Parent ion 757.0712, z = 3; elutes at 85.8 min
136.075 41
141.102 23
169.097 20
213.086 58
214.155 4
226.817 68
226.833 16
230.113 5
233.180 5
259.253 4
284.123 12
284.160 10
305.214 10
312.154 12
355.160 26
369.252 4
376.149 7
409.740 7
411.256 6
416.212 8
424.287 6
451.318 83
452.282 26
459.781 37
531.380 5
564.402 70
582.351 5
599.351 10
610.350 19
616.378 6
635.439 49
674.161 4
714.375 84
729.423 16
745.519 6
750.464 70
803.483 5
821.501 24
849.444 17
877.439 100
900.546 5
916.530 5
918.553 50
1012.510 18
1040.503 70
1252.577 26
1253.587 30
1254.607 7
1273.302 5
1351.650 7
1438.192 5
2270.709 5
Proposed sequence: [TMTpro]-FFDYYPDVPAN[Deamidated]AIK[TMTpro]
Est. probability: 0.99
Mods: a TMTpro tag on the N-terminus, deamidation on N11 and a TMTpro tag on K14
Molecular formula: C97[13C]14H159N17[15N]4O29
Theoretical neutral mass: 2268.1964 Da
Matched intensity: 81%
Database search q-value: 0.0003
Species: Bdellovibrio bacteriovorus
Neutral mass: 2268.192 Da
Stretches of unproven order: P6-D7
Marked peaks: 136.08 is imm. Y, 141.10 is int PA-CO, 169.10 is int PA, 213.09 is int PD, 284.12 is int PAN[Deamidated], 305.21 is whole tag, 312.15 is int PDV, 355.16 is int PAN[Deamidated]A, 376.15 is int YPD, 411.26 is y5++, 424.29 is a1, 451.32 is y1, 452.28 is b1, 459.78 is y6++, 564.40 is y2, 599.35 is b2, 635.44 is y3, 714.38 is b3, 750.46 is y4, 821.50 is y5, 849.44 is a4, 877.44 is b4, 918.55 is y6, 1012.51 is a5, 1040.50 is b5, 1252.58 is b7, 1253.59 is b7 13C, 1351.65 is b8

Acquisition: The digest was prepared with trypsin. Tandem mass spectra were obtained on Orbitrap Fusion Lumos.